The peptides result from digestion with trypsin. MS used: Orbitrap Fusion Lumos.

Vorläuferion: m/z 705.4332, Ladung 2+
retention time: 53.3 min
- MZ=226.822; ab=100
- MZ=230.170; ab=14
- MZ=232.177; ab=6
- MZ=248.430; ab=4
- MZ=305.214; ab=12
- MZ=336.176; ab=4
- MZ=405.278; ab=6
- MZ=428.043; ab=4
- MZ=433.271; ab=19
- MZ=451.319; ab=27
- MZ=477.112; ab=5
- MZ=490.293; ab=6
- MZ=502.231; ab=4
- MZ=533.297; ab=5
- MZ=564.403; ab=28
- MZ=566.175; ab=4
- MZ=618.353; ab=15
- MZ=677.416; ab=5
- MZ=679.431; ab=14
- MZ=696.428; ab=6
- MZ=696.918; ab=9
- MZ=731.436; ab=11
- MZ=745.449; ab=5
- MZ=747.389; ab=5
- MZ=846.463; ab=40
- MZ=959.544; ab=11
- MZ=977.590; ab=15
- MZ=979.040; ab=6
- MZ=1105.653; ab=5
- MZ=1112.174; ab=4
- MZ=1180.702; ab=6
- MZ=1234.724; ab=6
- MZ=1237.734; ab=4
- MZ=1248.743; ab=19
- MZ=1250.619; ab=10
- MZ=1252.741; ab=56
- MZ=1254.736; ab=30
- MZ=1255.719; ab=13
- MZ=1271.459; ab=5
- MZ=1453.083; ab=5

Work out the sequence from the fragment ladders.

The precursor's neutral mass is 1408.852 Da, given m/z 705.4332 and charge 2+.

The y ladder begins at 19.018 (water plus a proton) and is read from the C-terminus:
y1 451.319: +432.301 = K(+304.21)
y2 564.403: +113.084 = L/I
y3 679.431: +115.028 = D
y 977.590: +298.159 = an unread stretch
Going from the last y ion to the whole peptide (MH+): 432.27 = Q with the terminal +304.21

b fragments, read from the N-terminus, starting with one proton (1.007):
b1 433.271: +432.264 = Q with the terminal +304.21
b2 490.293: +57.022 = G
b3 618.353: +128.060 = Q
b4 731.436: +113.083 = L/I
b5 846.463: +115.027 = D
b6 959.544: +113.081 = L/I
Mass difference, last b ion to MH+ minus H2O: 432.30 = K(+304.21)

For the matched peptide, (+304.21)-QGQIDLK(+304.21), the calculated mass is 1408.854 Da. The steps do not tell L from I, so the letters chosen there are not shown by the ladders.

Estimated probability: 98%
Interpreted peaks: 305.214 [intact tag]; 405.278 [a1]; 433.271 [b1]; 451.319 [y1]; 490.293 [b2]; 564.403 [y2]; 618.353 [b3]; 679.431 [y3]; 696.428 [precursor-18^2+]; 696.918 [precursor-17^2+]; 731.436 [b4]; 846.463 [b5]; 959.544 [b6]; 977.590 [y6]